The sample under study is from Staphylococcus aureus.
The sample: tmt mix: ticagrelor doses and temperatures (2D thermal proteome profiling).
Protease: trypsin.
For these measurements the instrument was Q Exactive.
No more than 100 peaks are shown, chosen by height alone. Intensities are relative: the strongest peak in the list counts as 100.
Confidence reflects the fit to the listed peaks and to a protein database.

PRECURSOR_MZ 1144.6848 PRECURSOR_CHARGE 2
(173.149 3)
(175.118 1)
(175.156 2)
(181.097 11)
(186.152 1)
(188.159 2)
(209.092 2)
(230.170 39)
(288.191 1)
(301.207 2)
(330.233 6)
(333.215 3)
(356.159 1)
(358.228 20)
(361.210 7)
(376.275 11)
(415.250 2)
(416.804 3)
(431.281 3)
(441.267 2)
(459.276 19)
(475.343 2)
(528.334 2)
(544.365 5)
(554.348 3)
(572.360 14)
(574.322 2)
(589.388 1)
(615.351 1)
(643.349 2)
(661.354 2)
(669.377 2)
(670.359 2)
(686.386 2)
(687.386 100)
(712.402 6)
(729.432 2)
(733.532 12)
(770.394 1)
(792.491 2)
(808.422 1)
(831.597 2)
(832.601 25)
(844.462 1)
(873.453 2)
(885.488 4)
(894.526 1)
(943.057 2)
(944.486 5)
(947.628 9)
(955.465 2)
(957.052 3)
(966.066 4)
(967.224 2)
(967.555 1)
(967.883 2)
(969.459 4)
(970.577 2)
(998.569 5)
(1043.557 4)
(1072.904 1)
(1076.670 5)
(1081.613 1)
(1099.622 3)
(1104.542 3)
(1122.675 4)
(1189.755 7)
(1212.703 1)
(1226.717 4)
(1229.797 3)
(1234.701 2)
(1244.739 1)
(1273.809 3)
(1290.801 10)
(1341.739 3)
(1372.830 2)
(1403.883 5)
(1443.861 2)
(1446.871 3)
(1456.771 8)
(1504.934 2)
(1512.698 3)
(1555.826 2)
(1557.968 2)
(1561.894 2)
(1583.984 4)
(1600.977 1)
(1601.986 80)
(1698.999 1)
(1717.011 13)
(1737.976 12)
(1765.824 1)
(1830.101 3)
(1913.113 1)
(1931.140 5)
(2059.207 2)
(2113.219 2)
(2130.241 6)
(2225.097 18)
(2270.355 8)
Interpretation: [+229.1629]-QTIDPTLTLEDVK[+229.1629]K[+229.1629] - 99%
Modified residues: a TMT 6/10/11-plex tag on the N-terminus, a TMT 6/10/11-plex tag on K13 and a TMT 6/10/11-plex tag on K14
Molecular formula: C94[13C]12H181N20[15N]3O31
Matched intensity: 71%
Backbone bonds with an ion: 13 of 13
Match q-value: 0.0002
Protein: RNA polymerase sigma factor SigA (sigA, P0A0I8)
Protein positions: 11-24
Species: Staphylococcus aureus
Order not shown by the fragments: none
Ion assignments: 687.386 (b4), 1601.986 (y10), 230.170 (tag ion), 832.601 (y3), 358.228 (b1), 459.276 (b2), 572.360 (b3), 1717.011 (y11), 733.532 (y2), 376.275 (y1), 1290.801 (y7), 947.628 (y4), 1456.771 (b11), 1189.755 (y6), 330.233 (a1), 1076.670 (y5), 998.569 (b7), 1931.140 (y13), 544.365 (a3), 1403.883 (y8), 1583.984 (y10-H2O), 885.488 (b6), 966.066 (y13(2+)), 554.348 (b3-H2O), 1830.101 (y12), 1341.739 (b10), 431.281 (a2), 957.052 (b13(2+)), 1099.622 (b8), 1504.934 (y9), 670.359 (b4-NH3), 669.377 (b4-H2O), 792.491 (y10-H2O(2+)), 1555.826 (b12), 441.267 (b2-H2O), 970.577 (a7), 1212.703 (b9), 1081.613 (b8-H2O), 1913.113 (b13), 1698.999 (y11-H2O)